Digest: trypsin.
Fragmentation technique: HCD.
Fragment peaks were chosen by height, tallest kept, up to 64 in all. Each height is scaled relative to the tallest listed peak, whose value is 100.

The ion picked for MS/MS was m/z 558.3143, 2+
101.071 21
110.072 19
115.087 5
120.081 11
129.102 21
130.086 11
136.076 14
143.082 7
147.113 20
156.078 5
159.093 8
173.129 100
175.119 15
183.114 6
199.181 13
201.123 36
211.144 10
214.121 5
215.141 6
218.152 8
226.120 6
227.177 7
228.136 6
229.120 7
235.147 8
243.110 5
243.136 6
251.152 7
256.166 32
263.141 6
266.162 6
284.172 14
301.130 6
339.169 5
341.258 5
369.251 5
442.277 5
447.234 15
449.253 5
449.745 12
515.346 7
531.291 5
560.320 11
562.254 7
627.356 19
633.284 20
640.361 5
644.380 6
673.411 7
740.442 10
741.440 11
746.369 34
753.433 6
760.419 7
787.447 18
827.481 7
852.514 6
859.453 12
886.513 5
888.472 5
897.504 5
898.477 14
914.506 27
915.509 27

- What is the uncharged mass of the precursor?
  Take the m/z, subtract 1.00728, multiply what remains by 2, and you get 1114.614 Da.

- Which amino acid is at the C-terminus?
  K, lysine.

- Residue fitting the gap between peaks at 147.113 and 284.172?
  Here the gap is 137.059, a match for histidine (H) with its residue mass of 137.059.

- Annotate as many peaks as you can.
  [(101.071, "imm(Q)"), (110.072, "imm(H)"), (129.102, "y1-H2O"), (130.086, "y1-NH3"), (136.076, "imm(Y)"), (147.113, "y1"), (173.129, "a2"), (183.114, "b2-H2O"), (199.181, "int. LL-CO"), (201.123, "b2"), (227.177, "int. LL"), (228.136, "int. NL"), (243.110, "int. QN"), (266.162, "y2-H2O"), (284.172, "y2"), (301.130, "int. YH"), (447.234, "y3"), (449.745, "y7-NH3 2+"), (560.320, "y4"), (673.411, "y5"), (787.447, "y6"), (898.477, "y7-NH3"), (915.509, "y7")]

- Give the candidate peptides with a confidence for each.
  1. SLQNLLYHK [confident, 99%]

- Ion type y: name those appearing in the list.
  y1, y2, y3, y4, y5, y6 and y7.

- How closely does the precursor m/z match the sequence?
  With a calculated m/z of 558.3140, the error comes to +0.5 ppm.

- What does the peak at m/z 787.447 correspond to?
  m/z 787.447 = y6; the last 6 residues (NLLYHK), charge 1+.